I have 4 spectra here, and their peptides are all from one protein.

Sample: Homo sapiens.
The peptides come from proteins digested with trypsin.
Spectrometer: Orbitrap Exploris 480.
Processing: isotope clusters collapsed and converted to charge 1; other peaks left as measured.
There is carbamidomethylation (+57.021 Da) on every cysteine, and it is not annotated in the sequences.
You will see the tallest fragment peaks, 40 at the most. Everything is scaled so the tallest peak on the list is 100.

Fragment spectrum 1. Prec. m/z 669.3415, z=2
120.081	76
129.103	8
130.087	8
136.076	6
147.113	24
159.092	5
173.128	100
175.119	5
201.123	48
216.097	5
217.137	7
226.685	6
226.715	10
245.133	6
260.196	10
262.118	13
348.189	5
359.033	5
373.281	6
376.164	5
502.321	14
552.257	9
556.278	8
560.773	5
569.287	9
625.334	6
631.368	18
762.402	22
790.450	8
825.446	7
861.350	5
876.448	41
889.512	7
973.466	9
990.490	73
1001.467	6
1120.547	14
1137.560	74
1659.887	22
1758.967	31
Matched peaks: 147.113 [y1 +K]; 260.196 [y2 +I]; 373.281 [y3 +L]; 502.321 [y4 +E]; 631.368 [y5 +E]; 762.402 [y6 +M]; 876.448 [y7 +N]; 990.490 [y8 +N]; 1137.560 [y9 +F]; 569.287 [y9++]; 201.123 [b2 +SL]; 348.189 [b3 +F]; 129.103 [y1-H2O]; 130.087 [y1-NH3]; 973.466 [y8-NH3]; 1120.547 [y9-NH3]; 560.773 [y9-NH3++]; 173.128 [a2]; 262.118 [int. FN]; 376.164 [int. FNN]; 120.081 [immonium F]
Ranked matches: {"SLFNNMEELIK": "99%"}

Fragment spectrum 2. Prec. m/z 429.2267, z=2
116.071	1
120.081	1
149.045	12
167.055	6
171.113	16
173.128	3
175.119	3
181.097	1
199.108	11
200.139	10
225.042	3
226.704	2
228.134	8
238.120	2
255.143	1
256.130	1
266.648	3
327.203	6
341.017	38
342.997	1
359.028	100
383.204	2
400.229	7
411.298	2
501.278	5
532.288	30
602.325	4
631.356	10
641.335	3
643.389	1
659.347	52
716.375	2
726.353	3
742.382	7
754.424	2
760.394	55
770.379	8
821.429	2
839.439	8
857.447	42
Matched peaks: 175.119 [y1 +R]; 400.229 [y3 +PQ]; 501.278 [y4 +T]; 602.325 [y5 +T]; 659.347 [y6 +G]; 760.394 [y7 +T]; 199.108 [b2 +PT]; 256.130 [b3 +G]; 383.204 [y3-NH3]; 641.335 [y6-H2O]; 742.382 [y7-H2O]; 181.097 [b2-H2O]; 238.120 [b3-H2O]; 171.113 [a2]; 228.134 [a3]; 857.447 [parent]
Ranked matches: {"PTGTTPQR": "99%"}

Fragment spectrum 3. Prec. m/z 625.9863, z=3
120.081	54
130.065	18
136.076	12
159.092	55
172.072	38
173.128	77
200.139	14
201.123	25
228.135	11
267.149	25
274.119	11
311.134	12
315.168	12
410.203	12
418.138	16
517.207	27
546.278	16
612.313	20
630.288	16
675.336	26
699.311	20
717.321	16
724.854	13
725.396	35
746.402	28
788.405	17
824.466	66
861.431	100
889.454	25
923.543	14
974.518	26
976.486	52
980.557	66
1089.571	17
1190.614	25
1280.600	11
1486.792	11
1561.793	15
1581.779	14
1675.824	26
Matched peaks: 546.278 [y4]; 788.405 [y6 +LE]; 889.454 [y7 +T]; 976.486 [y8 +S]; 1089.571 [y9 +L]; 1190.614 [y10 +T]; 724.854 [y12++ +EE]; 1561.793 [y13 +L]; 1675.824 [y14 +N]; 201.123 [b2 +SL]; 315.168 [b3 +N]; 173.128 [a2]; 136.076 [immonium Y]
Ranked matches: {"SLNLEETLSTLEYAHR": "99%"}

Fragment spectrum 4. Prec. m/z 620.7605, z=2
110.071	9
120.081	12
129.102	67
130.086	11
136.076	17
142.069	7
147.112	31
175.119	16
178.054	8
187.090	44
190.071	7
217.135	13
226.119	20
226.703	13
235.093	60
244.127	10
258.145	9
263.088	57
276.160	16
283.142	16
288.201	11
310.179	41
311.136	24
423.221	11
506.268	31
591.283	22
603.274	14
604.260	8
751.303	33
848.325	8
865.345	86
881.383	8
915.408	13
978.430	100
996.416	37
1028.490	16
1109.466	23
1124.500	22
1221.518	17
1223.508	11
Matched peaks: 147.112 [y1 +K]; 751.303 [y6]; 865.345 [y7 +N]; 978.430 [y8 +L]; 1109.466 [y9 +M]; 263.088 [b2 +MM]; 129.102 [y1-H2O]; 130.086 [y1-NH3]; 244.127 [y2-NH3]; 235.093 [a2]
Ranked matches: {"MMLNCSENNK": "99%"}

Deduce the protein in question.
Kinesin-like protein KIF11 (KIF11, P52732).

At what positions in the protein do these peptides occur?
SLNLEETLSTLEYAHR (340-355), SLFNNMEELIK (540-550), PTGTTPQR (922-929), MMLNCSENNK (960-969).

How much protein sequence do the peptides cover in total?
Sequence coverage is 4% (45 of 1056 residues).